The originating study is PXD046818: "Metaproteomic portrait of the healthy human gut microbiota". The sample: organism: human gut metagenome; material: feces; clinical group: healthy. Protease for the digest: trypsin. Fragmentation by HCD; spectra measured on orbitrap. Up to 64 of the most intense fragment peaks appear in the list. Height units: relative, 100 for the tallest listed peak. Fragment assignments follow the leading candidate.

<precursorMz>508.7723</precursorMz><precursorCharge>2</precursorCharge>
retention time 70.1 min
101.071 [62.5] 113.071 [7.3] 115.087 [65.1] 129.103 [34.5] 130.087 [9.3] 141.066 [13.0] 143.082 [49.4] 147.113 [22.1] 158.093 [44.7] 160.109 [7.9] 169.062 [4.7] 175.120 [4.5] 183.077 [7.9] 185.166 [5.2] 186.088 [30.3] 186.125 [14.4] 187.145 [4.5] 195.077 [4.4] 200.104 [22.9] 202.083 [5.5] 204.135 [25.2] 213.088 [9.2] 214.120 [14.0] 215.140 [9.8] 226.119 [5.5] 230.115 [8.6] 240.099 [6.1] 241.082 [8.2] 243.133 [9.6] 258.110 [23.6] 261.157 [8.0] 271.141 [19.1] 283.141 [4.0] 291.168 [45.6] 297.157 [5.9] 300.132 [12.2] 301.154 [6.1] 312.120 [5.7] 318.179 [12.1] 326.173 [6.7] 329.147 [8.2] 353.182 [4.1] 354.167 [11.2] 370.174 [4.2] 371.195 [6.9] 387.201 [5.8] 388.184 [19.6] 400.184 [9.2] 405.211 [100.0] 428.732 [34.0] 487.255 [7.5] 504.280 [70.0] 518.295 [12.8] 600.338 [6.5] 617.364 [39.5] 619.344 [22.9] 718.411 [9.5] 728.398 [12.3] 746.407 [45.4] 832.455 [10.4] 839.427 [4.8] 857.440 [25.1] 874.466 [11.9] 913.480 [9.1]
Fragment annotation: y1 +K 147.113 | y2 +G 204.135 | y3 +S 291.168 | y4 +N 405.211 | y5 +V 504.280 | y6 +I 617.364 | y7 +E 746.407 | y8 +Q 874.466 | b2 +AA 143.082 | b3 +Q 271.141 | b4 +E 400.184 | y1-H2O 129.103 | y1-NH3 130.087 | y2-H2O 186.125 | y4-H2O 387.201 | y4-NH3 388.184 | y5-NH3 487.255 | y6-NH3 600.338 | y7-H2O 728.398 | y8-NH3 857.440 | y8-H2O++ 428.732 | a2 115.087 | AQ internal 200.104 | NS internal 202.083 | VN internal 214.120 | EI-CO internal 215.140 | QE-CO internal 230.115 | QE-H2O internal 240.099 | EI internal 243.133 | QE internal 258.110 | VNS-H2O internal 283.141 | VNS internal 301.154 | AQE internal 329.147 | QEI-H2O internal 353.182 | QEI internal 371.195 | imm Q 101.071
Best candidate: AAQEIVNSGK
Confidence in the match: very high, 99%
Mods: none | Molecular formula: C42H73N13O16 | Theoretical neutral mass: 1015.5298 Da | Explained intensity: 75% | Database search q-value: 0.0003 | Order not shown by the fragments: none